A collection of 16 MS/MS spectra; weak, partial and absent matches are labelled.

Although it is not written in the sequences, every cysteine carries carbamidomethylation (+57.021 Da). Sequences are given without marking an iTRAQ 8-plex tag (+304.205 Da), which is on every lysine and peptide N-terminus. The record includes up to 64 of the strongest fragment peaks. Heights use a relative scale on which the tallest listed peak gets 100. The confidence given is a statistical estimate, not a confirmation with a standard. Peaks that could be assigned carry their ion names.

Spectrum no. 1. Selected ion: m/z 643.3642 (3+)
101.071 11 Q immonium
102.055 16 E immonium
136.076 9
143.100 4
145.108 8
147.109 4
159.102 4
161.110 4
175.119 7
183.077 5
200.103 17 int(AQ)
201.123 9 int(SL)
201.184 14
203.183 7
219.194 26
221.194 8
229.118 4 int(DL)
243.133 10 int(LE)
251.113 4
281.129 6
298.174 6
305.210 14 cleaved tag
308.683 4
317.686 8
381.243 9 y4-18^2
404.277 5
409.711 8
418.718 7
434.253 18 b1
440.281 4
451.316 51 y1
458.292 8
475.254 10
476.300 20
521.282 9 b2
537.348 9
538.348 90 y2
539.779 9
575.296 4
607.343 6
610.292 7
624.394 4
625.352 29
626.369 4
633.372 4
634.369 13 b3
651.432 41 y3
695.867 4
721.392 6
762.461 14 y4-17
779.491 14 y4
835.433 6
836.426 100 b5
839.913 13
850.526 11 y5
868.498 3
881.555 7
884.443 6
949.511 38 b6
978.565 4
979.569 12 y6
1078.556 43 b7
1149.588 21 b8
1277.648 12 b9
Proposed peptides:
#1 ESLSDLEAQLSK (confidence 0.99)
Share of listed intensity explained: 65%
Bond coverage: 10 of 11
Protein's organism: Phaeodactylum tricornutum

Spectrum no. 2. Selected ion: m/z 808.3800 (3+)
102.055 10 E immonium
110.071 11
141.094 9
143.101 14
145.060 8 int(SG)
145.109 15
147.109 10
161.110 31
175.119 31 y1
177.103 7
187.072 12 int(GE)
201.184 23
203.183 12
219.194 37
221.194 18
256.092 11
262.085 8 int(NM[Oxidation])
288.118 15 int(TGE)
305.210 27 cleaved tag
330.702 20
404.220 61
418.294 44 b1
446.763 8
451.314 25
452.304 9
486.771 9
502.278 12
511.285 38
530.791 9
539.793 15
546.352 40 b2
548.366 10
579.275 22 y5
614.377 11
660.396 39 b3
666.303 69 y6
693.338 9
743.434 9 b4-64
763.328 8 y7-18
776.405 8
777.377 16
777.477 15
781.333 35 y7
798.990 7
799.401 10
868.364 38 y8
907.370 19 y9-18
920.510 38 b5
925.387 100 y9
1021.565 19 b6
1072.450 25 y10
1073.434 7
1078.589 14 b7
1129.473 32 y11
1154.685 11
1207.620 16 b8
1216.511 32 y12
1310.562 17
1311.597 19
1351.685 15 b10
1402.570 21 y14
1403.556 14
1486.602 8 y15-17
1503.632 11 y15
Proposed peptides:
#1 LQNM[Oxidation]ITGESGFGSDSSSTER (confidence 0.99)
Share of listed intensity explained: 58%
Bond coverage: 15 of 19
Protein's organism: Phaeodactylum tricornutum

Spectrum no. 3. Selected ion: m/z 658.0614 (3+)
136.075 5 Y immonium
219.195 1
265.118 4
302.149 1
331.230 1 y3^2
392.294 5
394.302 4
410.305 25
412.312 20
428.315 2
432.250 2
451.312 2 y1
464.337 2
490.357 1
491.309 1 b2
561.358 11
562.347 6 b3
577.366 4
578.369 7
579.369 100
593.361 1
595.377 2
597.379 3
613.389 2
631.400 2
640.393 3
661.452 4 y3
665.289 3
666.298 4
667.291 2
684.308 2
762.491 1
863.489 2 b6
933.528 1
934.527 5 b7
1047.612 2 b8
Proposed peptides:
#1 SVAPFGALYTPLK (confidence 0.90)
Share of listed intensity explained: 11%
Bond coverage: 7 of 12
Protein's organism: Phaeodactylum tricornutum

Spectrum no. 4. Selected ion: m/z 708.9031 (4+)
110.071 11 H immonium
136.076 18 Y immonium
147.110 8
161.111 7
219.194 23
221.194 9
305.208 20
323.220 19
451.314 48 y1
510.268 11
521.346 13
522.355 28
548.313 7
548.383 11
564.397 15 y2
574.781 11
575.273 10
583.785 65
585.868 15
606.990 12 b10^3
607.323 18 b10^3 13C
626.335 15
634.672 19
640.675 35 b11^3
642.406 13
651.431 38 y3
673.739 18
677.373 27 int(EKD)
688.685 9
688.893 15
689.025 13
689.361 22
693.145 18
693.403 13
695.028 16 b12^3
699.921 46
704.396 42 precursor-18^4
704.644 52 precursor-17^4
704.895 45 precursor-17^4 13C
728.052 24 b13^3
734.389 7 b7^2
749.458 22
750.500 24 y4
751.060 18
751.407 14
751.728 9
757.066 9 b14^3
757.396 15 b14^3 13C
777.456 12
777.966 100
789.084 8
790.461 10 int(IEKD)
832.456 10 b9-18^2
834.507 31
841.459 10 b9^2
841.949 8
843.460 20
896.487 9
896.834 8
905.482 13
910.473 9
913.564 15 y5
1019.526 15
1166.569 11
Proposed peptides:
#1 DIEKDEELTHTYVSLK (confidence 0.99)
Share of listed intensity explained: 40%
Bond coverage: 8 of 15
Protein's organism: Phaeodactylum tricornutum

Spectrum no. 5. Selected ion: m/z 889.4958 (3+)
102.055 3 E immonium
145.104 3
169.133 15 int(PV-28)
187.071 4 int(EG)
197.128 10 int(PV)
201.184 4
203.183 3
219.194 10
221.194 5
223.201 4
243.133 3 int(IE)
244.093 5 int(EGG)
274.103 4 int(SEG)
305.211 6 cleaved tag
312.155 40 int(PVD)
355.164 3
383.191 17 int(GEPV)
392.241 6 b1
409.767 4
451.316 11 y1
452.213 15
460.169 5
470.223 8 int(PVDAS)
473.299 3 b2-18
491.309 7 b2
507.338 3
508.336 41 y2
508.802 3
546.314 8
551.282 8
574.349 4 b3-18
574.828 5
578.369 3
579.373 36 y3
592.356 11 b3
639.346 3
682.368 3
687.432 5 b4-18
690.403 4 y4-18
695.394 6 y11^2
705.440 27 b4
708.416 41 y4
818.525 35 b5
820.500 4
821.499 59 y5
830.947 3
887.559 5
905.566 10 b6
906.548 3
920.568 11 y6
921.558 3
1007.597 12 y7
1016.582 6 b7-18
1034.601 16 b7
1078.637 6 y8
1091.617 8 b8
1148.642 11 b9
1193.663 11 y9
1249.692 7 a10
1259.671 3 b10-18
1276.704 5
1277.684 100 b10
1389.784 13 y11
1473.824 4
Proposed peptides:
#1 SVTILSEGGEPVDASVIEAGK (confidence 0.99)
Share of listed intensity explained: 84%
Bond coverage: 19 of 20
Protein's organism: Phaeodactylum tricornutum

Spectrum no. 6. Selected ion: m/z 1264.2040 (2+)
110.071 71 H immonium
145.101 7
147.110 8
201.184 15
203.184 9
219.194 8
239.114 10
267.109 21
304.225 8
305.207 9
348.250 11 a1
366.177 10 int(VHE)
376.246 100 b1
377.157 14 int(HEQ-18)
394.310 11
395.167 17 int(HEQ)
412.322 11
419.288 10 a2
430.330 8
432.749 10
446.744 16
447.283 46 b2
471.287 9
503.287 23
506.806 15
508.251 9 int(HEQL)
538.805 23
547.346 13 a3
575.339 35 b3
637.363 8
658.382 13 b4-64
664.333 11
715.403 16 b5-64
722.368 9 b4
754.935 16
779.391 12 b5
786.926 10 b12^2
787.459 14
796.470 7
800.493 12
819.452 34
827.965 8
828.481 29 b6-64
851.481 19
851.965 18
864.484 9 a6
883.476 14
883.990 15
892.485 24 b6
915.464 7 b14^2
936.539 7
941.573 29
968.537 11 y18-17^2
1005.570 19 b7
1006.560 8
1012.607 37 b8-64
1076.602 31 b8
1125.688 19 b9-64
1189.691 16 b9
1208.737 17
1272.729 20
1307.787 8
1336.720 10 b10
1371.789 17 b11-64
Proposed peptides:
#1 AAQM[Oxidation]GILALM[Oxidation]VHEQLGVSLLP (confidence 0.30)
#2 AAQM[Oxidation]GILALM[Oxidation]VHEQLGVSLIP (confidence 0.30)
#3 AAQM[Oxidation]GILALM[Oxidation]VHEQLGVSIIP (confidence 0.30)
#4 AAQM[Oxidation]GILALM[Oxidation]VHEQLGVSILP (confidence 0.15)
Leucine and isoleucine cannot be told apart here.

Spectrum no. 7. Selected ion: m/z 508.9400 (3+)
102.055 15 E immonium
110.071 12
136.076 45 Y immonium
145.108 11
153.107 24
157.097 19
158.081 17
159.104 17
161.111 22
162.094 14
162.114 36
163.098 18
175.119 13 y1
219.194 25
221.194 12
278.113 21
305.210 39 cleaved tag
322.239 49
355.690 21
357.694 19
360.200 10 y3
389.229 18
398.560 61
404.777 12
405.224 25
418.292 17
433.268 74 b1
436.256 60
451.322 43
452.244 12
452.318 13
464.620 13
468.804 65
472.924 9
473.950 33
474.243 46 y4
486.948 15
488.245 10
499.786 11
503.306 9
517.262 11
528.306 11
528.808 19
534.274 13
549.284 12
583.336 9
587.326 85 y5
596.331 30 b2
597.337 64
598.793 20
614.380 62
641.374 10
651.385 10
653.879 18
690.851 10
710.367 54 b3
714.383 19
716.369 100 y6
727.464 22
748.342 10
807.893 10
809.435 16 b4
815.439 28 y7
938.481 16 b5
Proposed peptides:
#1 QYNVELNQGR (confidence 0.99)
Share of listed intensity explained: 34%
Bond coverage: 8 of 9
Protein's organism: Phaeodactylum tricornutum

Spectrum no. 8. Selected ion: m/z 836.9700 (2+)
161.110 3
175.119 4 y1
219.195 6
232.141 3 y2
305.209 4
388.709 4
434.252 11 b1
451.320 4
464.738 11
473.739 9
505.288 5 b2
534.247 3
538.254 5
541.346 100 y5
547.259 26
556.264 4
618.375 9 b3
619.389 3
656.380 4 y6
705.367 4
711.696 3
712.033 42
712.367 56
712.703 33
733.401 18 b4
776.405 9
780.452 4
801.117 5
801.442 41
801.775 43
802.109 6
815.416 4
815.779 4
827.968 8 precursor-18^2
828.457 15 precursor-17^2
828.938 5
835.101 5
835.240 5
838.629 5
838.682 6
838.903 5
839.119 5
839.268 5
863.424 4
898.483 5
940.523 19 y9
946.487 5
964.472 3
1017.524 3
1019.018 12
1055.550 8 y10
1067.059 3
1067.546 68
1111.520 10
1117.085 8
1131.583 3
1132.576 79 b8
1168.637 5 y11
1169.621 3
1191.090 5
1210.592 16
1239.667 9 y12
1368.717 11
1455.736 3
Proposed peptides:
#1 EAIDGNLDPVIGR (confidence 0.90)
Share of listed intensity explained: 36%
Bond coverage: 8 of 12
Protein's organism: Phaeodactylum tricornutum

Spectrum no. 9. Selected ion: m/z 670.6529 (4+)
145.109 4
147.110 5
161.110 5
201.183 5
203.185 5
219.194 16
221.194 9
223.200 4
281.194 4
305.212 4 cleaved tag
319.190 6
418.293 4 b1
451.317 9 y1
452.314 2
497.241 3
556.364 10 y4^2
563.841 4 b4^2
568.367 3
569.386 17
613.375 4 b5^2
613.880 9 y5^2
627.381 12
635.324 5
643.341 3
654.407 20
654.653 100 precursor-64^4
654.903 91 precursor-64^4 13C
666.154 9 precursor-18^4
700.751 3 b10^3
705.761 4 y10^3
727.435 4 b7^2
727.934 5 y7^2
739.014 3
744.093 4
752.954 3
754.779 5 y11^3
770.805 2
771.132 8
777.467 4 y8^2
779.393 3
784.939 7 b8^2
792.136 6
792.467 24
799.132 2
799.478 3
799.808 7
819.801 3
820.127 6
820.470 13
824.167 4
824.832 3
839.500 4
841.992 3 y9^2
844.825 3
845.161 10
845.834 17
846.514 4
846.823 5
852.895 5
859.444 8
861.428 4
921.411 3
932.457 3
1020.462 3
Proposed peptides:
#1 LM[Oxidation]KEVLDDKVEK (confidence 0.90)
Share of listed intensity explained: 49%
Bond coverage: 9 of 11
Protein's organism: Phaeodactylum tricornutum

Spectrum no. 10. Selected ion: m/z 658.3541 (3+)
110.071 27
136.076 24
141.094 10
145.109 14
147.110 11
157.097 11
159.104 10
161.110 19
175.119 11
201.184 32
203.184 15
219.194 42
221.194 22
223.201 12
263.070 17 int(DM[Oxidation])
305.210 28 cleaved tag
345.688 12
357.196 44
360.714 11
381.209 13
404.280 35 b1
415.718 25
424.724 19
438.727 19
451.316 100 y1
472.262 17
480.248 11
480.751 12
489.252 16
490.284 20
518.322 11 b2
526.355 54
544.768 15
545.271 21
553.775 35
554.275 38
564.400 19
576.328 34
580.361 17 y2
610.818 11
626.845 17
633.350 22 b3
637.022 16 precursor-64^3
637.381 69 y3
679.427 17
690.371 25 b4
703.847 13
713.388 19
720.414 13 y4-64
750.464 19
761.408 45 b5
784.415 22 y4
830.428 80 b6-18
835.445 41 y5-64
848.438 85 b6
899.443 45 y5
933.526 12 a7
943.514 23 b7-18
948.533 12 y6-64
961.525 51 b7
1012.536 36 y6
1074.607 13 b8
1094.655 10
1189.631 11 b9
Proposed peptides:
#1 VNDGASLLDM[Oxidation]GEK (confidence 0.99)
Share of listed intensity explained: 51%
Bond coverage: 12 of 12
Protein's organism: Phaeodactylum tricornutum

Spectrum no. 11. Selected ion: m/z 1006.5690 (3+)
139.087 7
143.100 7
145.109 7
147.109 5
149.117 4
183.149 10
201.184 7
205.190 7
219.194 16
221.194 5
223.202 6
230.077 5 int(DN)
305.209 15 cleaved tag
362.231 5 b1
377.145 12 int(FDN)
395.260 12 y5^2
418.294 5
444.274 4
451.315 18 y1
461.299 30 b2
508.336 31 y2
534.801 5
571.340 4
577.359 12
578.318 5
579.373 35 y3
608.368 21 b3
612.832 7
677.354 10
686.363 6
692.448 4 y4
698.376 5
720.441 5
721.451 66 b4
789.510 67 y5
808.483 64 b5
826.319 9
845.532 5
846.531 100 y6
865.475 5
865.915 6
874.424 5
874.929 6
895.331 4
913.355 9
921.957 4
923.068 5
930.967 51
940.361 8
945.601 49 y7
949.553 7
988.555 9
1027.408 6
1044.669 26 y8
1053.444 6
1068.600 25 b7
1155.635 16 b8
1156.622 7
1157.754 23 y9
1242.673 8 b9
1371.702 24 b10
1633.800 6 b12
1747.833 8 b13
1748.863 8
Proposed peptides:
#1 GVFISPYSSEFDNILVVGPIAGK (confidence 0.99)
Share of listed intensity explained: 68%
Bond coverage: 20 of 22
Protein's organism: Phaeodactylum tricornutum

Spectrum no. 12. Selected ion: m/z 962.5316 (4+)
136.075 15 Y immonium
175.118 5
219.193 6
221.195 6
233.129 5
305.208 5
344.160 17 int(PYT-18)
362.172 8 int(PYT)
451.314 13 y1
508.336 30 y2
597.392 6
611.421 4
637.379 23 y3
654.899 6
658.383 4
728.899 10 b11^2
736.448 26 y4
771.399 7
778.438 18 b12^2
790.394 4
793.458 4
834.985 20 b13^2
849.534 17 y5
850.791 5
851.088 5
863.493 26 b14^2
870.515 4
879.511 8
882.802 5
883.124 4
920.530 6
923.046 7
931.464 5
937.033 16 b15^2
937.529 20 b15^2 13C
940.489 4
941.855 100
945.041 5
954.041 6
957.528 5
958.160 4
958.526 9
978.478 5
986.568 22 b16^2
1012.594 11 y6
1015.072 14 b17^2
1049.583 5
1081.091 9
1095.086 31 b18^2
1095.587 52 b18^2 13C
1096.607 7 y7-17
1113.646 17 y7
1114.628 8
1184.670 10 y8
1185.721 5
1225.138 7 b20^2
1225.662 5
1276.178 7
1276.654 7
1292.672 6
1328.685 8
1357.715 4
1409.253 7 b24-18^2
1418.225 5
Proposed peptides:
#1 ALRQEVGPETAVLGFVGCPYTLATYIVEGK (confidence 0.99)
Share of listed intensity explained: 58%
Bond coverage: 17 of 29
Protein's organism: Phaeodactylum tricornutum

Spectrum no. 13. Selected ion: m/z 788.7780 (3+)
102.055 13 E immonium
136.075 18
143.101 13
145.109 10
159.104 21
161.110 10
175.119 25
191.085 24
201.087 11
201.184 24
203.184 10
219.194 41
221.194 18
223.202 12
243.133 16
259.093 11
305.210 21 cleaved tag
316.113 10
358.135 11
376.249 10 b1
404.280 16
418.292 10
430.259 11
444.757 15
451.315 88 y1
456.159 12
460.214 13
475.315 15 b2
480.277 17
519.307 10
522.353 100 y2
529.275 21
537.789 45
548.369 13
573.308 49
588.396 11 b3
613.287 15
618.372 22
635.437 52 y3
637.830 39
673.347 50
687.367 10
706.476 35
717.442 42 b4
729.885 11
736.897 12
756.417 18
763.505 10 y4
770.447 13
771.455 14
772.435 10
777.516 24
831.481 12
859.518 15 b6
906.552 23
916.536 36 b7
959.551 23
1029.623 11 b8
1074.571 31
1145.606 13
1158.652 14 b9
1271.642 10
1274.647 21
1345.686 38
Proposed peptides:
#1 AVIEAAGLEANEEQLAK (confidence 0.99)
Share of listed intensity explained: 31%
Bond coverage: 12 of 16
Protein's organism: Phaeodactylum tricornutum

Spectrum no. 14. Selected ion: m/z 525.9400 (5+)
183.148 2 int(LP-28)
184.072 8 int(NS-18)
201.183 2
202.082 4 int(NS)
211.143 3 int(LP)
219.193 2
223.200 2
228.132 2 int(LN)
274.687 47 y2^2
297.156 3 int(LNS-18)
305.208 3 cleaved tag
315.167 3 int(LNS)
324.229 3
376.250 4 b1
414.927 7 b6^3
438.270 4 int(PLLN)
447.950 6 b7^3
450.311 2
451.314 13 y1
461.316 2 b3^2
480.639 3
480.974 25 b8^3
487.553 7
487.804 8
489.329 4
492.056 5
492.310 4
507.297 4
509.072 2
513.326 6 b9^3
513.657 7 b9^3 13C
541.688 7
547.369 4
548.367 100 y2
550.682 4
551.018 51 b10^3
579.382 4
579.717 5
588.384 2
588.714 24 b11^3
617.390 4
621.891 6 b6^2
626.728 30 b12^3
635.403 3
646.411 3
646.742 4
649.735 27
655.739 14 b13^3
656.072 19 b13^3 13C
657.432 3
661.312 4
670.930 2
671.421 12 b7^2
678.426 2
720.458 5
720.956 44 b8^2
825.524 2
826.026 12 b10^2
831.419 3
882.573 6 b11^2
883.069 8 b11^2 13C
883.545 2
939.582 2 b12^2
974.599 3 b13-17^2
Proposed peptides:
#1 AKLPSHVVPLLNSLPK (confidence 0.99)
Share of listed intensity explained: 77%
Bond coverage: 12 of 15
Protein's organism: Phaeodactylum tricornutum

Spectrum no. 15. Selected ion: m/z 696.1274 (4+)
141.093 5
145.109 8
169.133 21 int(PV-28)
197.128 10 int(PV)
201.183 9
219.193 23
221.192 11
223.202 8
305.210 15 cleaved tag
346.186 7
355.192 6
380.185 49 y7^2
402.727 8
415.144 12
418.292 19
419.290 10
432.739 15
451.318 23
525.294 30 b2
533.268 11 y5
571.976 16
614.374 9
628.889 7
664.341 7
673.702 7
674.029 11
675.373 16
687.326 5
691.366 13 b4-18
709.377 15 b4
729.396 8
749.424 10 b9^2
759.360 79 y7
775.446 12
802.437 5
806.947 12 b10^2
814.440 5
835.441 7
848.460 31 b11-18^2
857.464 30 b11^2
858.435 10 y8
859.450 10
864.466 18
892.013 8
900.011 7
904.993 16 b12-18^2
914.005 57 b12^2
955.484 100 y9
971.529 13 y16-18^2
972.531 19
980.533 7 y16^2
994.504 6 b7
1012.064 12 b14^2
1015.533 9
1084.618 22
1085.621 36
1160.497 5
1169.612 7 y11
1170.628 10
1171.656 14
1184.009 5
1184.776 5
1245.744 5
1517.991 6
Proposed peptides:
#1 GYPSIGDAKDTIPVPEDGSVR (confidence 0.99)
Share of listed intensity explained: 55%
Bond coverage: 11 of 20
Protein's organism: Phaeodactylum tricornutum

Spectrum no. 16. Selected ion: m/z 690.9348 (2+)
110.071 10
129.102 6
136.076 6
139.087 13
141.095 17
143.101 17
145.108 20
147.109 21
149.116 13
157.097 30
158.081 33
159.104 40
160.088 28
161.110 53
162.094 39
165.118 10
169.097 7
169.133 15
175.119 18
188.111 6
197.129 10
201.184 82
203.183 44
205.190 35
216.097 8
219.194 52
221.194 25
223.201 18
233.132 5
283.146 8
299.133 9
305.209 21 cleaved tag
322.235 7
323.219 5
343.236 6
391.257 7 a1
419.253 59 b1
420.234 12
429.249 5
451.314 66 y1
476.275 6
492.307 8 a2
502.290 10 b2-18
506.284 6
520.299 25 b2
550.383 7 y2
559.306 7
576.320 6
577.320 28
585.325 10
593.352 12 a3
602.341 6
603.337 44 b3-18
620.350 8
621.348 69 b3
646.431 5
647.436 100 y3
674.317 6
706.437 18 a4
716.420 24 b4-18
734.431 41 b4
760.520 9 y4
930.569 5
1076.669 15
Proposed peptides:
#1 NTTIPVK (confidence 0.99)
Share of listed intensity explained: 38%
Bond coverage: 6 of 6
Protein's organism: Phaeodactylum tricornutum

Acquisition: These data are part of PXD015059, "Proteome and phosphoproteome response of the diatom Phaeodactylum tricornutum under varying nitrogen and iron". The biological source of the sample is Phaeodactylum tricornutum. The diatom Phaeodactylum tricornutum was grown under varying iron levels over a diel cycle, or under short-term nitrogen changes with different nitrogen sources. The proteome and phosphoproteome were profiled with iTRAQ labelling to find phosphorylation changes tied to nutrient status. The digest was prepared with trypsin. The instrument in this experiment was LTQ Orbitrap Velos.